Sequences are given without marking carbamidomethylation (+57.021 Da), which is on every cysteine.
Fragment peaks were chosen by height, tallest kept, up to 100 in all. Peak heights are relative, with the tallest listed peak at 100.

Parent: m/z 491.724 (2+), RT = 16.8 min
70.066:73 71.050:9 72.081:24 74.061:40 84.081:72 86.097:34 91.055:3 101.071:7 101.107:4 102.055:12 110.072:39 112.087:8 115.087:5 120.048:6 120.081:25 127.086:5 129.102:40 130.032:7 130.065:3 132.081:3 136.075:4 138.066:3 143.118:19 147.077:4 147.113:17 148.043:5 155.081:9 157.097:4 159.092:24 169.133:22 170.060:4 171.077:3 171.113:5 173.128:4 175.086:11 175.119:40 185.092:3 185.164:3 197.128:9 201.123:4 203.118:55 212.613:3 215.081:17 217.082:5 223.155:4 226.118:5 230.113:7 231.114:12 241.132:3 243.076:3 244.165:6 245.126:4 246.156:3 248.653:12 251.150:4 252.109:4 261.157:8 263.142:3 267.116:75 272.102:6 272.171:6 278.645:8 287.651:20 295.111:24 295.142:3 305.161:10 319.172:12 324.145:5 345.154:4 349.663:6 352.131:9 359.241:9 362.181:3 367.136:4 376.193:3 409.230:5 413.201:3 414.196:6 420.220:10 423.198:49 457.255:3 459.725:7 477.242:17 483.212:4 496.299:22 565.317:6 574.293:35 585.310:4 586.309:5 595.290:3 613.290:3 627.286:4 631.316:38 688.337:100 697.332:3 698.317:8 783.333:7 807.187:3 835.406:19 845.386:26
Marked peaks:
175.119 y1 +R
319.172 y3 +GS
420.220 y4 +T
477.242 y5 +G
574.293 y6 +P
287.651 y6++
631.316 y7 +G
688.337 y8 +G
835.406 y9 +F
295.111 b2 +M[Oxidation]F
352.131 b3 +G
245.126 y2-NH3
278.645 y6-H2O++
231.114 b2-CH4SO
345.154 b4-CH4SO
120.048 a1
267.116 a2
459.725 p-CH4SO++
483.212 p-NH3++
70.066 Imm-P
74.061 Imm-T
112.087 Imm-R-NH3
120.081 Imm-F
Proposed sequence: M[Oxidation]FGGPGTGSR
Probability: 0.99
Formula: C40H63N13O14S
Monoisotopic mass: 981.4338 Da
Matched intensity: 43%
Backbone bonds with an ion: 8 of 9
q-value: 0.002
From protein: Vimentin (VIM, A0A8C0N8E3)
Position in protein: 14-23
Measured neutral mass: 981.433 Da

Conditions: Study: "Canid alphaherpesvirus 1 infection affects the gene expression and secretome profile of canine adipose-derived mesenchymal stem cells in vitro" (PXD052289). The sample was prepared from Canis lupus familiaris. The study asks how infection with canid alphaherpesvirus 1 changes canine adipose-derived mesenchymal stem cells. Cells from six donor dogs were left uninfected or infected, and the proteins they secreted into serum-free medium over 48 hours were profiled by label-free LC-MS/MS. Conditions of this sample: material: secretome (conditioned medium) of adipose-derived mesenchymal stem cells; medium: DMEM low glucose. The peptides result from digestion with trypsin. The instrument used was Q Exactive Plus.